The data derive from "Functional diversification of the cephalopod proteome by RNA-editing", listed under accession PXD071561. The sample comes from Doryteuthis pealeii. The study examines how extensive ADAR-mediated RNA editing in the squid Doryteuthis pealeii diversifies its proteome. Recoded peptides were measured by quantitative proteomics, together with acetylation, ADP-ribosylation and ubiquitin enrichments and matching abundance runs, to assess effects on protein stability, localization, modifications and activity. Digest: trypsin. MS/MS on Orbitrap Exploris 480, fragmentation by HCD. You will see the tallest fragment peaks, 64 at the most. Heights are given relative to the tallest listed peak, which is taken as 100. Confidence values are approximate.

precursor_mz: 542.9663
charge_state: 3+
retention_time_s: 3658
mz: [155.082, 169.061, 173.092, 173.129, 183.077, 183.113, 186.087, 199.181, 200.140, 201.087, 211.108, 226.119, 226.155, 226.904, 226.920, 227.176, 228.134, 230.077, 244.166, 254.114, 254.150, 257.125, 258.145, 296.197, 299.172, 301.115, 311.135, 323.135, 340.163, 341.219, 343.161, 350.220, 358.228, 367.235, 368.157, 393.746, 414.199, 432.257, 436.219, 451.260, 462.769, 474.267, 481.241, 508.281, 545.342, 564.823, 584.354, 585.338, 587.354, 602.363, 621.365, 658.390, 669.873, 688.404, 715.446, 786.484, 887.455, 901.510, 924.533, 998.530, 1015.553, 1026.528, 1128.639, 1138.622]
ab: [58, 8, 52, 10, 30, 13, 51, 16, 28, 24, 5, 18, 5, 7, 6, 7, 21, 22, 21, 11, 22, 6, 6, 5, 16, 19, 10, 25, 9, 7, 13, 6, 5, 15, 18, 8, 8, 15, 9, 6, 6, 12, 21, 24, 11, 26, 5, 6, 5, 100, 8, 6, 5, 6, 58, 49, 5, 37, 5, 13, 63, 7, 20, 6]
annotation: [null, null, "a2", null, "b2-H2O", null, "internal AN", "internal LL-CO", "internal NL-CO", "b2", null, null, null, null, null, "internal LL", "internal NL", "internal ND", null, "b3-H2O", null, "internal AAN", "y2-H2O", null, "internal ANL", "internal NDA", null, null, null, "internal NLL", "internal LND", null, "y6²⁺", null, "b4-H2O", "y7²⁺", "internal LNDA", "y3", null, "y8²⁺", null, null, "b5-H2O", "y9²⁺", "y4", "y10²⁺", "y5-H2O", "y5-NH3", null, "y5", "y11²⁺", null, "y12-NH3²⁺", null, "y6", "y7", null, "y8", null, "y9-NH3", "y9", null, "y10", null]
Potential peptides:
1. EAANLLNDALGIREK | confident
PTMs: none | Calculated monoisotopic mass: 1625.8737 Da | Explained intensity: 73% | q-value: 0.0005 | From protein: Kinesin light chain (P46825) | Protein positions: 280-294 | Observed mass: 1625.877 Da | Order not fixed by the main ion series: E1-A2, A3-N4, R13-K15